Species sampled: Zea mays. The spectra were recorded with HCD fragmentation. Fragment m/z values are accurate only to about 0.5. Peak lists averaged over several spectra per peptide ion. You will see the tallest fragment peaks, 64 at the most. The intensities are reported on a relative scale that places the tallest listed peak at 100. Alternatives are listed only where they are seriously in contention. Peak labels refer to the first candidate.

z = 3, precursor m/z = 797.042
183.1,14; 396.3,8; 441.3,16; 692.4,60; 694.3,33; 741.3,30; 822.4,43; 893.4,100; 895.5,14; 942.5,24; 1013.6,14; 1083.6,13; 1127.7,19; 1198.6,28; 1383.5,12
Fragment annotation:
- y5, 694.3
- y6, 822.4
- y7, 893.4
- b10, 1198.6
- b12, 1383.5
- b12²⁺, 692.4
- b6-NH3, 741.3
- a8, 942.5
Proposed peptide: YHNEVDPDEVNALAQLM(ox)TWK
Certainty: moderate, 75%
Not ruled out: YHNEVDPDEVNALAQLMTW(ox)K (very weak, 15%)